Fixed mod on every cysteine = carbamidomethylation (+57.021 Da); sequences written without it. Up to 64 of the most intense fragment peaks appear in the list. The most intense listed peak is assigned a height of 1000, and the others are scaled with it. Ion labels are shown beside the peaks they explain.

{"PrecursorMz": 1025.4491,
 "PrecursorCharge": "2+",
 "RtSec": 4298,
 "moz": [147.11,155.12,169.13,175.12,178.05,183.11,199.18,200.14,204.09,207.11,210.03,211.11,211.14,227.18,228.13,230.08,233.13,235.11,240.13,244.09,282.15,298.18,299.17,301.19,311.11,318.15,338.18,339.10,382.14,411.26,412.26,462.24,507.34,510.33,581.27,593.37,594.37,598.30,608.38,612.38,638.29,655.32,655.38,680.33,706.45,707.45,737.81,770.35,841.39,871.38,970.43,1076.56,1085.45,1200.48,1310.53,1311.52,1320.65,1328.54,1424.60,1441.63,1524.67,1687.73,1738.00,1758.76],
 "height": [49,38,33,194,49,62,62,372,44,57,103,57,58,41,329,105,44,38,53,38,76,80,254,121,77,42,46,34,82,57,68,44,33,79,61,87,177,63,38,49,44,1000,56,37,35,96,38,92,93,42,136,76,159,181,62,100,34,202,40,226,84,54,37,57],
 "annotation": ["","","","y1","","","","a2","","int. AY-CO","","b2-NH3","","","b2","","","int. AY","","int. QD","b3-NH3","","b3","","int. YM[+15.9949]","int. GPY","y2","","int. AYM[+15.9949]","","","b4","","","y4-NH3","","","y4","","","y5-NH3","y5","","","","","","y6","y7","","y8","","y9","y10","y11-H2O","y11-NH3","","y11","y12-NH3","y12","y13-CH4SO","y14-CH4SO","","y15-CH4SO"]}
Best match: NIAYM[+15.9949]LQDDEADGPYYR
Confidence: 0.99
Modifications: oxidation on M5; Calculated mass: 2048.8786 Da; Error: +2.5 ppm; Share of listed intensity explained: 68%; Neutral mass: 2048.884 Da; Residues whose order the peaks leave open: N1-I2, P14-Y15

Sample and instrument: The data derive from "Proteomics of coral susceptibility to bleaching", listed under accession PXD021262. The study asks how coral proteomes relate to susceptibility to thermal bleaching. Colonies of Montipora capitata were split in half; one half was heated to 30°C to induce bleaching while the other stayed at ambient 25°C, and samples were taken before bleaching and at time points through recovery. The sample: organism: Montipora capitata; material: coral tissue and skeletal matrix. Peptides were generated by digestion with trypsin. Fragmentation by HCD; spectra measured on Q Exactive.